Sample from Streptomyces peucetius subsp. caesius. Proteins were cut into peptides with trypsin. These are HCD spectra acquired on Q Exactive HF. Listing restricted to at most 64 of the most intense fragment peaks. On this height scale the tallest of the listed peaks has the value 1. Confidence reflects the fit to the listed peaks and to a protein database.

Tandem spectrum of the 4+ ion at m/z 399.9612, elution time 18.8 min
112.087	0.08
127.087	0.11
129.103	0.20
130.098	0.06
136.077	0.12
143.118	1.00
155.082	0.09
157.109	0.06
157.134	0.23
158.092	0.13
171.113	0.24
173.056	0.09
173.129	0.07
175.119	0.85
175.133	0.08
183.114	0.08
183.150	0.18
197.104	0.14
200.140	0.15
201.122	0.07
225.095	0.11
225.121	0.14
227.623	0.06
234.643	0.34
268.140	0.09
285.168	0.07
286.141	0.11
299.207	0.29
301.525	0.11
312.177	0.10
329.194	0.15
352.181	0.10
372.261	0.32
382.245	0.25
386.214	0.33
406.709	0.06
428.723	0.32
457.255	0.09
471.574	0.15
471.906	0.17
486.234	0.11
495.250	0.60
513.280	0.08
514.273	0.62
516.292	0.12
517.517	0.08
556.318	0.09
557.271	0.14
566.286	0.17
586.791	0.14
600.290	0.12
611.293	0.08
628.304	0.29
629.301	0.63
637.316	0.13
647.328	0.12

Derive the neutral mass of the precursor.
1595.816 Da = 4 × (m/z − 1.00728).

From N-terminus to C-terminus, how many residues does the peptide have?
It contains 14 residues.

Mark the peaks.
{"175.119": "y1", "312.177": "y2", "234.643": "y3(2+)", "428.723": "y7(2+)", "486.234": "y8(2+)", "600.290": "y10(2+)", "471.574": "y12(3+)", "495.250": "y13(3+)", "157.109": "y1-H2O", "158.092": "y1-NH3", "566.286": "y4-NH3", "637.316": "y5-NH3", "157.134": "a2", "285.168": "AGR internal", "112.087": "immonium R-NH3", "471.906": "y12(3+) iso1"}

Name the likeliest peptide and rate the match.
LAGRLDDTTADRHR
Assignment confidence: 0.99

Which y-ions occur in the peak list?
y1, y2, y3, y7, y8, y10, y12 and y13.